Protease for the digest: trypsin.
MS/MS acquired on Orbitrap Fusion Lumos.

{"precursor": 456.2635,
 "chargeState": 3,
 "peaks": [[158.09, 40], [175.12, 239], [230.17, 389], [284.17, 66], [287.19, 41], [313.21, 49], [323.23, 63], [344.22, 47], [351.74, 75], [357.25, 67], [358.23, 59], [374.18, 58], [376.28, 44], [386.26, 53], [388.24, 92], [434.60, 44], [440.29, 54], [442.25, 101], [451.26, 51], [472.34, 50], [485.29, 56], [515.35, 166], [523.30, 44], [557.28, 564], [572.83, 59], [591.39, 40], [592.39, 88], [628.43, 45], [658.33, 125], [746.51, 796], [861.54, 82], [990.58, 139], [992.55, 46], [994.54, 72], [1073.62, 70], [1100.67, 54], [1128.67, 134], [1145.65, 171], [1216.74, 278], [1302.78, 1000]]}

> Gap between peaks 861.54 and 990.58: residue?
The gap equals 129.04 and corresponds to glutamate (E), which has a residue mass of 129.04.

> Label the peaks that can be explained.
- y1 +R, 175.12
- y3^2 +LK[+229.1629], 323.23
- y4 +T, 746.51
- y5 +D, 861.54
- y6 +E, 990.58
- y1-NH3, 158.09
- y2-NH3, 515.35
- y3-NH3, 628.43
- b2-CH4SO, 442.25
- b3-CH4SO, 557.28
- b4-CH4SO, 658.33
- b6-CH4SO, 1128.67
- cleaved tag, 230.17

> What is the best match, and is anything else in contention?
[+229.1629]-M[+15.9949]EDTLK[+229.1629]R
Chance of being right: 0.99

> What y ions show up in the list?
y1, y3, y4, y5 and y6.